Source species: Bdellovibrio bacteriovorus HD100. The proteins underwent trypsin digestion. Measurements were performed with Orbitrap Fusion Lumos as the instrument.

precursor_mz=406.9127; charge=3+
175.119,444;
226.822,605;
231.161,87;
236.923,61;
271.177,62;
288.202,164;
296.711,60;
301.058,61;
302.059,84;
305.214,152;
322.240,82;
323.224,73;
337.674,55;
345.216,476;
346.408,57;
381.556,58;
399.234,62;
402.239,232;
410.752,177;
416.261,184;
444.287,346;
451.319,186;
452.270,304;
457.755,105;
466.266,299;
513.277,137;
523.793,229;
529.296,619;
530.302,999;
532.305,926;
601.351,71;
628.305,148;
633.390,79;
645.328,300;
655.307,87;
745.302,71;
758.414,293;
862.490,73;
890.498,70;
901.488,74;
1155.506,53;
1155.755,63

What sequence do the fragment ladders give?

Precursor neutral mass is 1217.716 Da (m/z 406.9127, charge state 3+).

y series (read from the C-terminus; start 19.018, water plus a proton):
y1 175.119: +156.101 = R
y2 288.202: +113.083 = L/I
y3 416.261: +128.059 = Q
y4 530.302: +114.041 = N
y5 645.328: +115.026 = D
y6 758.414: +113.086 = L/I
MH+ minus the last y ion: 460.31 = R with the terminal +304.21

The spectrum matches (tmtpro)-RIDNQLR, whose calculated mass is 1217.717 Da. Caveat: nothing in these steps tells L from I.

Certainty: very strong
Fragment matches:
175.119  y1 +R
288.202  y2 +L
416.261  y3 +Q
530.302  y4 +N
645.328  y5 +D
758.414  y6 +I
231.161  b1++ +(tmtpro)-R
345.216  b3++ +ID
402.239  b4++ +N
466.266  b5++ +Q
271.177  y2-NH3
399.234  y3-NH3
513.277  y4-NH3
628.305  y5-NH3
457.755  b5-NH3++
305.214  tag ion